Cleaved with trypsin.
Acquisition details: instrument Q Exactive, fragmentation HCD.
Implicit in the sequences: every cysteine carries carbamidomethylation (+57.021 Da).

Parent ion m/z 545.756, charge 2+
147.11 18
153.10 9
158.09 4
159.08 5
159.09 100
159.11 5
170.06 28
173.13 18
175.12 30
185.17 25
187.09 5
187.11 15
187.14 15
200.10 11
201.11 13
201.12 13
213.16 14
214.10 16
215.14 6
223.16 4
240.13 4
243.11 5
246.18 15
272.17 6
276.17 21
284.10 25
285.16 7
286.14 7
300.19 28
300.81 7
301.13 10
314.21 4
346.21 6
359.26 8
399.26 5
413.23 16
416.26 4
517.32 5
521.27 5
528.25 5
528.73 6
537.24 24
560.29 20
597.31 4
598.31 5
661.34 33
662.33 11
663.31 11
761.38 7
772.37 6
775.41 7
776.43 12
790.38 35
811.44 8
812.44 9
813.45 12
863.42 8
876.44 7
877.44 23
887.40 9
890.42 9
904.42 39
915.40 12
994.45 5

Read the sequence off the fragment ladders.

Converting the precursor at m/z 545.756 (2+) to neutral mass gives 1089.497 Da.

With water plus a proton (19.018) as the starting point, the y ladder from the C-terminus reads:
y1 175.12: +156.10 = R
y2 276.17: +101.05 = T
y3 413.23: +137.06 = H
y4 560.29: +147.06 = F
y5 661.34: +101.05 = T
y6 790.38: +129.04 = E
y7 904.42: +114.04 = N
Last y ion to whole peptide (MH+): 186.08 = W

The peptide assignment is WNETFHTR, for which the calculated mass is 1089.499 Da.

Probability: 0.99
Fragment matches:
  175.12 y1
  276.17 y2
  413.23 y3
  560.29 y4
  661.34 y5
  790.38 y6
  904.42 y7
  301.13 b2
  158.09 y1-NH3
  772.37 y6-H2O
  887.40 y7-NH3
  284.10 b2-NH3
  537.24 prec-NH3(2+)
  159.09 immonium W